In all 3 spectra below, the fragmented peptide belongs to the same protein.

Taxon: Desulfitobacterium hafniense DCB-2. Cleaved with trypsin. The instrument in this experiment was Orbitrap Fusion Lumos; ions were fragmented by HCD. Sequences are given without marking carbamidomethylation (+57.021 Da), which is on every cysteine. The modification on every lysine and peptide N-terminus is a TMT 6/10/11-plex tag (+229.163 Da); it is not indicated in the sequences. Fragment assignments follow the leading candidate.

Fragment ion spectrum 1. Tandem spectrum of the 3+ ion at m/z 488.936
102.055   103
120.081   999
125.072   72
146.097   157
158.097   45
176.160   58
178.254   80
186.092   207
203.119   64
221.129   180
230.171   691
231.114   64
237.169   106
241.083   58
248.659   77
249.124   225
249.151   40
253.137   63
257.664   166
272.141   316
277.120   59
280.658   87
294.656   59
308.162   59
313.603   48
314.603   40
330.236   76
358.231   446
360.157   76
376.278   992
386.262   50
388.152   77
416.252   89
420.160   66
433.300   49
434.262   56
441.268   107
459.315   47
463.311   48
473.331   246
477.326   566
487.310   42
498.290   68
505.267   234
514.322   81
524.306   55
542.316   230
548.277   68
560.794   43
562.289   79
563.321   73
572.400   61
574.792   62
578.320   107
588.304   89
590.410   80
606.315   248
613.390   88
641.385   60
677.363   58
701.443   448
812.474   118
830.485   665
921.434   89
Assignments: 120.08 is immonium F; 376.28 is y1+; 230.17 is tag ion; 473.33 is y2+; 237.17 is y2++; 102.06 is immonium E; 416.25 is b1+; 921.43 is b5+; 563.32 is b2+; 641.39 is y4-H2O+; 677.36 is b3+
ID: WFNEDAPK
ID confidence: 0.98

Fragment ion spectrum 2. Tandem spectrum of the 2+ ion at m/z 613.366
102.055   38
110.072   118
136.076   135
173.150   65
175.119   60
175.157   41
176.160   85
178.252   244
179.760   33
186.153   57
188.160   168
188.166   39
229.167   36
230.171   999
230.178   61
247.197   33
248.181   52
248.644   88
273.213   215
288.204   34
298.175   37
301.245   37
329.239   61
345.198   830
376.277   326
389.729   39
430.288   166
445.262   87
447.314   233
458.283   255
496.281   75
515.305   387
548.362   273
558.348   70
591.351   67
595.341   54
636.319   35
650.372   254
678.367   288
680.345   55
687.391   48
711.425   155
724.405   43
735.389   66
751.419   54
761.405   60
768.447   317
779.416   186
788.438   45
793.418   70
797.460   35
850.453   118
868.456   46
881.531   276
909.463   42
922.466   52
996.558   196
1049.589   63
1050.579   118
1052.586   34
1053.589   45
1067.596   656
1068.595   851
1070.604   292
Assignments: 230.17 is tag ion; 345.20 is b1+; 515.31 is b3+; 376.28 is y1+; 768.45 is y5+; 678.37 is b4+; 881.53 is y6+; 548.36 is y3+; 458.28 is b2+; 650.37 is a4+; 447.31 is y2+; 779.42 is b5+; 430.29 is a2+; 711.43 is y4+; 136.08 is immonium Y; 850.45 is b6+; 761.41 is b5-H2O+; 751.42 is y5-NH3+
ID: DLGYTAK
ID confidence: 0.99

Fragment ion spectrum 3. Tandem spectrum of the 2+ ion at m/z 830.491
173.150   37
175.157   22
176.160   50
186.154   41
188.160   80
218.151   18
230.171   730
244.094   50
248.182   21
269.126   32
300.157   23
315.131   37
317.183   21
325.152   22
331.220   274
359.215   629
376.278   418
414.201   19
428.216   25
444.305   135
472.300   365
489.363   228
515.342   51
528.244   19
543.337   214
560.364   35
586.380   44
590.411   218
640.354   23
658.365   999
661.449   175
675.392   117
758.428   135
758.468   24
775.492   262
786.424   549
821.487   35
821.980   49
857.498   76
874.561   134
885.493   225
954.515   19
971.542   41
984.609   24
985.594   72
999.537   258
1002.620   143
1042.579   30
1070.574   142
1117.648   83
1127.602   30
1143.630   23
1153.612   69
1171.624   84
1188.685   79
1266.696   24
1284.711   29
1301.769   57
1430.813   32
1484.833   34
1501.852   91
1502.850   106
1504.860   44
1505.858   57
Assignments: 658.37 is b4+; 230.17 is tag ion; 359.22 is b1+; 786.42 is b5+; 376.28 is y1+; 472.30 is b2+; 331.22 is a1+; 775.49 is y5+; 999.54 is b7+; 489.36 is y2+; 885.49 is b6+; 590.41 is y3+; 543.34 is b3+; 661.45 is y4+; 1002.62 is y7+; 1070.57 is b8+; 758.43 is a5+; 444.31 is a2+; 874.56 is y6+; 1171.62 is b9+; 1117.65 is y8+; 1188.69 is y9+; 857.50 is a6+; 985.59 is y7-NH3+; 1153.61 is b9-H2O+; 1301.77 is y10+; 515.34 is a3+; 244.09 is internal-DQ; 821.98 is precursor-NH3++; 971.54 is a7+; 315.13 is internal-ADQ; 821.49 is precursor-H2O++; 1042.58 is a8+; 1284.71 is b10+; 428.22 is internal-LADQ; 758.47 is y5-NH3+; 1266.70 is b10-H2O+; 984.61 is y7-H2O+; 640.35 is b4-H2O+; 1143.63 is a9+; 300.16 is internal-LAD; 414.20 is internal-ADQV
ID: ELADQVNATLK
ID confidence: 0.99

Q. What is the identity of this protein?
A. Extracellular solute-binding protein family 3 (Dhaf_4752, B8FYZ5).

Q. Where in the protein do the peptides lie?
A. DLGYTAK (82-88), ELADQVNATLK (236-246), WFNEDAPK (261-268).

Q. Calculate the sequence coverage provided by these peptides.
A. The peptides cover 26 of the 269 residues, i.e. 10%.